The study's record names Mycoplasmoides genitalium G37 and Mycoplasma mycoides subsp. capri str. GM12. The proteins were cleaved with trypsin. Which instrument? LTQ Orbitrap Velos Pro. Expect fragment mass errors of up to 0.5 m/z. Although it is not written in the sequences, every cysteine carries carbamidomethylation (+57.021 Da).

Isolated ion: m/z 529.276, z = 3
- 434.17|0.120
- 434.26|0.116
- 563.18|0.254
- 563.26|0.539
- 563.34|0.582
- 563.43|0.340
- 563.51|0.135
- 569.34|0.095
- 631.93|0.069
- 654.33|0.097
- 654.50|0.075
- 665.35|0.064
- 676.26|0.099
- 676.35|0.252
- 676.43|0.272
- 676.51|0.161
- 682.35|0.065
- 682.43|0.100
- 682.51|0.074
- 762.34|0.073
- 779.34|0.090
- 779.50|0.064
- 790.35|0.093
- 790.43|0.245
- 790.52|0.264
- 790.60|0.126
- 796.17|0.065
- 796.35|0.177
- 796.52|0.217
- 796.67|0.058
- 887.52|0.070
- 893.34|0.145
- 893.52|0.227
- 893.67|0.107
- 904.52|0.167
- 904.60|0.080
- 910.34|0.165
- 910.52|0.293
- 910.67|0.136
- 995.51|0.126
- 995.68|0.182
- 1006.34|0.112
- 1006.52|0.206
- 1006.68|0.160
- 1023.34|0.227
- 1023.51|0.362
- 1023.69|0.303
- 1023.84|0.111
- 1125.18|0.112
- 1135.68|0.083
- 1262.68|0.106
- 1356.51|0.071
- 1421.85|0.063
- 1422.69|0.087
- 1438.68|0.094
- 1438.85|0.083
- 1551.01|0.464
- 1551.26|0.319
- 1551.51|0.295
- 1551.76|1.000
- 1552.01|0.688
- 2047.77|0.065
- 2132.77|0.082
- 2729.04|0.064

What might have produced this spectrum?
{"IGHFNINNLEWTK": 0.99}

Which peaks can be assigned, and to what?
y3 = 434.17 | y4 = 563.34 | b5 = 569.34 | a6 = 654.50 | b6-17 = 665.35 | y5 = 676.43 | b6 = 682.43 | b7-17 = 779.50 | y6 = 790.52 | b7 = 796.52 | y7-17 = 887.52 | b8-17 = 893.52 | y7 = 904.52 | b8 = 910.52 | b9-17 = 1006.52 | b9 = 1023.51 | b10-17 = 1135.68 | b12-18 = 1421.85 | b12-17 = 1422.69

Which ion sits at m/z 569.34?
Identity of m/z 569.34: b5 - the first 5 residues (IGHFN), charge 1+.

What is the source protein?
Fructose-1,6-bisphosphate aldolase, class II (fba, A0AAE2JTJ6, Mycoplasma mycoides), residues 26 to 38.